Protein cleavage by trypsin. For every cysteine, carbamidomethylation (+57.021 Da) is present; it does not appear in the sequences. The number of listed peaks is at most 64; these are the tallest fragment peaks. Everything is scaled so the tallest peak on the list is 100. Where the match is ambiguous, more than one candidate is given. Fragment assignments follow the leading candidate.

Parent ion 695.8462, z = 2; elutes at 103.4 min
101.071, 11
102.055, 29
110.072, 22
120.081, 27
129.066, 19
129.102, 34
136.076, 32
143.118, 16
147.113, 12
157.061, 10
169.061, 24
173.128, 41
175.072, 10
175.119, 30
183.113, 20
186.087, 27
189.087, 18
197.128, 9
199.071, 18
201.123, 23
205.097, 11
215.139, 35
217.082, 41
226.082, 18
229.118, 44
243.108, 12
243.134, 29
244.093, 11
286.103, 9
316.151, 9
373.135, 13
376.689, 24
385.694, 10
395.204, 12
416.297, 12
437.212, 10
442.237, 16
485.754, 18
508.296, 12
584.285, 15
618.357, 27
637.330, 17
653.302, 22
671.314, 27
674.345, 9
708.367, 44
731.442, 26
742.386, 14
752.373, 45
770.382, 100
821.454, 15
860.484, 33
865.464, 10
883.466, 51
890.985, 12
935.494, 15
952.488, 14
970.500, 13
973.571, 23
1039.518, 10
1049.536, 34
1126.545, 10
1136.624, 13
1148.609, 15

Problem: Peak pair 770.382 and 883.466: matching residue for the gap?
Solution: The observed gap, 113.084, agrees with the residue mass of leucine or isoleucine (L/I), 113.084.

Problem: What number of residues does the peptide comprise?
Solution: 13 residues in total.

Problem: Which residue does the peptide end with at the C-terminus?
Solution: V, valine.

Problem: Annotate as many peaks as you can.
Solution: b(4) (437.212); b(5) (584.285); b(6) (671.314); b(7) (770.382); b(7)^2+ (385.694); b(8) (883.466); b(8)^2+ (442.237); b(9) (970.500); b(9)^2+ (485.754); y(2)-H2O (229.118); y(3)-H2O (316.151); b(6)-H2O (653.302); b(7)-H2O (752.373); b(7)-H2O^2+ (376.689); b(8)-H2O (865.464); b(9)-H2O (952.488); b(10)-H2O (1039.518); b(11)-H2O (1126.545); a(7) (742.386); E immonium (102.055); H immonium (110.072); F immonium (120.081)

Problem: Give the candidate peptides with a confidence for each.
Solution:
1. HGIEFSVISSSEV [99%]
Likely interfering peptide: GQGFVSEDEYLEISDIKR [z=3] - y(1) (175.119); b(2) (186.087); b(3) (243.108); y(3) (416.297); y(5) (618.357); y(6) (731.442); y(7) (860.484); y(8) (973.571); y(9) (1136.624)